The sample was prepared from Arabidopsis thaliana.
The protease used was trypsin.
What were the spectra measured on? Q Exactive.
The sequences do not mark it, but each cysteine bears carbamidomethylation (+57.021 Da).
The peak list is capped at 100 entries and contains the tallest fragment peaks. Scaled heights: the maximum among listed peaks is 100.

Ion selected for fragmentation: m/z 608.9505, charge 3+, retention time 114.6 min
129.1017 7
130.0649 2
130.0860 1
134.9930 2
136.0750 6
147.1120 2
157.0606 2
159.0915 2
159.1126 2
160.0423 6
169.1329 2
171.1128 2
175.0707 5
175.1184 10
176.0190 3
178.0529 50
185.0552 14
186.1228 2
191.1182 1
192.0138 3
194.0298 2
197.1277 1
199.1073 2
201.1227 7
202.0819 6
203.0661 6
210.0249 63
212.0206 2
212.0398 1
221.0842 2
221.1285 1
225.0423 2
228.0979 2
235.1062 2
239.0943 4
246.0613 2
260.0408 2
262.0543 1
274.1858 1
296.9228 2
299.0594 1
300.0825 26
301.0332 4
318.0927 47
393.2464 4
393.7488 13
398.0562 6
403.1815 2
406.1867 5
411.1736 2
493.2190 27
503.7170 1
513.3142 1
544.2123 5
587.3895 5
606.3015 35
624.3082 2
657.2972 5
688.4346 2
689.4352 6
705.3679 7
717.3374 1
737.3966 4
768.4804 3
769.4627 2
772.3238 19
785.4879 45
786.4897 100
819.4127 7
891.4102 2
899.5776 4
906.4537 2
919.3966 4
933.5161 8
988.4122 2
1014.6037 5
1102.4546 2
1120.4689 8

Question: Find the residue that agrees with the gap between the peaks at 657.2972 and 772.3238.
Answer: Gap: 115.0266 | Match: aspartate (D) | Residue mass: 115.0269

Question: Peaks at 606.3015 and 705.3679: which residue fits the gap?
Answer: Measured gap 99.0664 versus residue mass 99.0684: a match to valine (V).

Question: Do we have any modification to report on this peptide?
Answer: No.

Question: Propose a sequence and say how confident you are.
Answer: {"HYQDLDFSNVLSCAR": "firm"}

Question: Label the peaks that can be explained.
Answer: 606.3015 is y5, 493.2190 is y4, 772.3238 is b6, 175.1184 is y1, 1120.4689 is b9, 705.3679 is y6, 819.4127 is y7, 136.0750 is imm. Y, 544.2123 is b4, 657.2972 is b5, 406.1867 is y3, 919.3966 is b7, 906.4537 is y8, 1102.4546 is b9-H2O, 988.4122 is b8-H2O, 411.1736 is b3-H2O, 503.7170 is b8 2+

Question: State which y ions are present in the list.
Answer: y1, y3, y4, y5, y6, y7 and y8.